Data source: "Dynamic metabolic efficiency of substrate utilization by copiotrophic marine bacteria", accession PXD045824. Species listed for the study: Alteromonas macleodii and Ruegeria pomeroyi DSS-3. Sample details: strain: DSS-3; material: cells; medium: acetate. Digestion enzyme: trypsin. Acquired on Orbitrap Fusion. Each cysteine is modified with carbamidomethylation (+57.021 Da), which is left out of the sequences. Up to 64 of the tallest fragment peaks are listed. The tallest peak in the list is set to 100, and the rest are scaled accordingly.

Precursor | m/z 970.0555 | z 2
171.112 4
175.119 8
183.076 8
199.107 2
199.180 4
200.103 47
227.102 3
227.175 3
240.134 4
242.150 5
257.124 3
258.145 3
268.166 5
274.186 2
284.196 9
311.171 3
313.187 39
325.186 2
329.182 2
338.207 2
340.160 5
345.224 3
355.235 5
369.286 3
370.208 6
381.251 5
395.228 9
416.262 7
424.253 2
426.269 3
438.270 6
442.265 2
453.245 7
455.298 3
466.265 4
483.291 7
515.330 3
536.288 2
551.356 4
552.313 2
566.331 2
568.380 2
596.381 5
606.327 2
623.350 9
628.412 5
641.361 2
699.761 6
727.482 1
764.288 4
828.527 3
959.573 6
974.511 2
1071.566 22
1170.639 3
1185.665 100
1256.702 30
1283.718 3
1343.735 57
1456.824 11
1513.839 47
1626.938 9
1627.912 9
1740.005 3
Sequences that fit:
#1 AQLLGLSAPEMTVLVAGLR | 0.99
Modified residues: none; Elemental formula: C86H151N23O25S; Theoretical neutral mass: 1938.0972 Da; Intensity explained: 78%; Cleavages seen: 15 of 18; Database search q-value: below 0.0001; Protein match: Catalase-peroxidase (katG, Q5LLG6); Position in protein: 606-624; Measured neutral mass: 1938.096 Da; Order not shown by the fragments: A1-Q2, P9-E10, G17-L18
Explained peaks:
1185.665 → y11
1343.735 → y13
1513.839 → y15
200.103 → b2
313.187 → b3
1256.702 → y12
1456.824 → y14
284.196 → internal-LLG
1626.938 → y16
183.076 → b2-NH3
175.119 → y1
483.291 → b5
416.262 → y4
959.573 → y9
242.150 → internal-QL
596.381 → b6
355.235 → internal-QLL
628.412 → y6
240.134 → internal-GLS-H2O
171.112 → internal-LG
466.265 → b5-NH3
199.180 → internal-LL-CO
227.175 → internal-LL
828.527 → y8
426.269 → b4
455.298 → a5
258.145 → internal-GLS
1740.005 → y17
227.102 → internal-PE
345.224 → y3
515.330 → y5
329.182 → internal-GLSA
199.107 → internal-PE-CO
568.380 → a6
727.482 → y7